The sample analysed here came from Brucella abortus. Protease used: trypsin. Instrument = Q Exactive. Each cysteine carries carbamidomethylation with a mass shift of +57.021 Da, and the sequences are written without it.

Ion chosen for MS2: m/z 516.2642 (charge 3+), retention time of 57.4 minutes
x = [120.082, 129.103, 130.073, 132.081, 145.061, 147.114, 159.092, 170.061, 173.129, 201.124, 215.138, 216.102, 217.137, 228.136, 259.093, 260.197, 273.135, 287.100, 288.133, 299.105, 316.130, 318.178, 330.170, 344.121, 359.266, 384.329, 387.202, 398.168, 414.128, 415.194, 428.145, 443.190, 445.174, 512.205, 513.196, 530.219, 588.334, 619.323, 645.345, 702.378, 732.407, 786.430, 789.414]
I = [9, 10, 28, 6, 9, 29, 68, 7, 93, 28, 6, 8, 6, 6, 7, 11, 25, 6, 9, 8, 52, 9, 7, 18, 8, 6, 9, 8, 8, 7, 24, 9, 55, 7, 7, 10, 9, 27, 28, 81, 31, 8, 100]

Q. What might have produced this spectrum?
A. TVWEEISGGNDVIK (prob. 99%)

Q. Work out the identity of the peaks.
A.
129.103  y1-H2O
145.061  int. SG
147.114  y1
159.092  imm. W
173.129  a2
201.124  b2
259.093  int. EE
260.197  y2
287.100  int. GND
288.133  int. WE-CO
316.130  int. WE
344.121  int. GGND
359.266  y3
387.202  b3
445.174  int. WEE
588.334  y5
645.345  y6
702.378  y7
789.414  y8

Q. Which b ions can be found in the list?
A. b2 and b3.

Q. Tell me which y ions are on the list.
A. y1, y2, y3, y5, y6, y7 and y8.

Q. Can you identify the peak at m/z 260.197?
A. Peak m/z 260.197 -> y2: the last 2 residues (IK), charge 1+.

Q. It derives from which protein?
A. Energy-dependent translational throttle protein EttA (ettA, Q57C54), residues 397 to 410.